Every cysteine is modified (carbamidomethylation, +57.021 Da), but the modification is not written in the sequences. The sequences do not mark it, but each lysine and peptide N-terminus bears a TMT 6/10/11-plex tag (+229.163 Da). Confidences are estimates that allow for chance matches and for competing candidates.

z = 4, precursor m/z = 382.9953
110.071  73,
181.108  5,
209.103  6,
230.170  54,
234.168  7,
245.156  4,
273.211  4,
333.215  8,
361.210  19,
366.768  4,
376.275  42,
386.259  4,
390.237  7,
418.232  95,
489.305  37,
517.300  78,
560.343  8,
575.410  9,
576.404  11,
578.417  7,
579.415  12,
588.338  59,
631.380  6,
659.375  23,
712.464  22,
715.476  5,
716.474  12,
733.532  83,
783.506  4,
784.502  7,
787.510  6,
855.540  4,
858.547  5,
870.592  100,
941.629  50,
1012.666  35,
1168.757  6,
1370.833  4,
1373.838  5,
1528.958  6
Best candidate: MGVAAHKK, probability 0.99
Modified residues: only the fixed ones | Molecular formula: C60[13C]12H124N15[15N]3O15S | Error: -0.5 ppm | Matched intensity: 85% | Bonds covered: 7 of 7 | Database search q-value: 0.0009 | From protein: Protein S100-A8 (S100A8, P05109) | Protein positions: 78-85 | Species: Homo sapiens
Matched peaks: y1 at 376.275 | y2 at 733.532 | y3 at 870.592 | y4 at 941.629 | y5 at 1012.666 | y7 at 1168.757 | b1 at 361.210 | b2 at 418.232 | b3 at 517.300 | b4 at 588.338 | b5 at 659.375 | a1 at 333.215 | a2 at 390.237 | a3 at 489.305 | a4 at 560.343 | a5 at 631.380 | parent at 1528.958 | internal AH-28 at 181.108 | internal AH at 209.103 | immonium H at 110.071 | whole tag at 230.170

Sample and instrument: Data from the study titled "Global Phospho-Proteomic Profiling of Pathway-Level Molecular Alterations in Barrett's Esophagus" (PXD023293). Derived from Homo sapiens. Digestion was done with trypsin. For these measurements the instrument was Q Exactive HF-X. Fragment peaks have been charge-reduced to 1+ wherever their charge could be determined.